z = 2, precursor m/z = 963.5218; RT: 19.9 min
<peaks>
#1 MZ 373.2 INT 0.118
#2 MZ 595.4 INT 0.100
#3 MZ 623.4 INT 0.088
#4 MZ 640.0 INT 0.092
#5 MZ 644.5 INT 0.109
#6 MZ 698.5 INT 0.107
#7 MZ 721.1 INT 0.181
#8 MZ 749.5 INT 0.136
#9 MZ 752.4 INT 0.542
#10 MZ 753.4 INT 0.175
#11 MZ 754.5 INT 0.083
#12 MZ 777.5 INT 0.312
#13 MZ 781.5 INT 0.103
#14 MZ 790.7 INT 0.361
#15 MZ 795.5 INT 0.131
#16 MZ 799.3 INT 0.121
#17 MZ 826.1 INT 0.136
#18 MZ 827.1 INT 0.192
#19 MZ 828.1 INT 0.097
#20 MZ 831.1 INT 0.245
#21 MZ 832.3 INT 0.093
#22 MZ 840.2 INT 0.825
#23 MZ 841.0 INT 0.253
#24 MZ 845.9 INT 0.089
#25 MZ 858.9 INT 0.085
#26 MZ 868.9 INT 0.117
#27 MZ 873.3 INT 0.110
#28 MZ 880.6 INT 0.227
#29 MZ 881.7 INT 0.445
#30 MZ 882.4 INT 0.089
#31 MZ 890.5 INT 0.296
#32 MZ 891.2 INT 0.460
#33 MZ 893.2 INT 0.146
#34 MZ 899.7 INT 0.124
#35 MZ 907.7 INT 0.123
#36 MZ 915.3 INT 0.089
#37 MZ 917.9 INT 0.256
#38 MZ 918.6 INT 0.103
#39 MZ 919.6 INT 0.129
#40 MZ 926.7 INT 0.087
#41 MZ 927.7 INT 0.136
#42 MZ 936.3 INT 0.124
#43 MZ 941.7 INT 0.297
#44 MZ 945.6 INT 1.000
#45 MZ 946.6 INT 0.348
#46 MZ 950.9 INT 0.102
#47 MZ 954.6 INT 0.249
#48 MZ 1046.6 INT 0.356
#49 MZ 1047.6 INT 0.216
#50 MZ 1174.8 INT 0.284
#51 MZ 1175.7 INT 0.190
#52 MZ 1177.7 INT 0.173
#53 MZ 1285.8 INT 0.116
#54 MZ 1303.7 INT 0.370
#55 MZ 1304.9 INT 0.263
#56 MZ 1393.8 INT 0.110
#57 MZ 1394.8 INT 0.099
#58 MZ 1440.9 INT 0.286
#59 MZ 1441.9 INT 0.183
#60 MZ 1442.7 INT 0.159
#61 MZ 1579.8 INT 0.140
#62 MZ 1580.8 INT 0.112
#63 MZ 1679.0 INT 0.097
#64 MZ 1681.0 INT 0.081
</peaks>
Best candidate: LC(+57.02)VLHEKTPVSEK(+58.01)VTK (confidence 75%)
Annotated peaks:
- 749.5: y6+
- 945.6: y8+
- 1046.6: y9+
- 1174.8: y10+
- 1303.7: y11+
- 1440.9: y12+
- 721.1: y12++
- 777.5: y13++
- 827.1: y14++
- 373.2: b3+
- 623.4: b5+
- 752.4: b6+
- 880.6: b7+
- 1177.7: b10+
- 1393.8: b12+
- 1579.8: b13+
- 790.7: b13++
- 1679.0: b14+
- 840.2: b14++
- 644.5: y5-H2O+
- 927.7: y8-H2O+
- 1285.8: y11-H2O+
- 595.4: a5+
- 954.6: precursor-H2O++
- 753.4: b6+ isotope
- 946.6: y8+ isotope
- 1047.6: y9+ isotope
- 1175.7: y10+ isotope
- 1304.9: y11+ isotope
- 1394.8: b12+ isotope
- 1441.9: y12+ isotope
- 1580.8: b13+ isotope

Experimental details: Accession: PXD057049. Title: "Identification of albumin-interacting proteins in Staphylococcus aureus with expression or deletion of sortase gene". The analysed material came from Staphylococcus aureus. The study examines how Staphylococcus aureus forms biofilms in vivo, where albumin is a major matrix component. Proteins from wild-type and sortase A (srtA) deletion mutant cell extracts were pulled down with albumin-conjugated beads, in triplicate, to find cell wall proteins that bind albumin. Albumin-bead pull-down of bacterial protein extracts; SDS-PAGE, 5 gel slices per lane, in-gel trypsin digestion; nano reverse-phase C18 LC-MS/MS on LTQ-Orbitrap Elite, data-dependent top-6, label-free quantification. Recorded for this sample: genotype: srtA deletion; treatment: albumin bait; extract: albumin pull-down. The protease here was trypsin. Instrument: LTQ Orbitrap Elite; fragmentation: CID. MS2 resolution: low (0.5 m/z tolerance).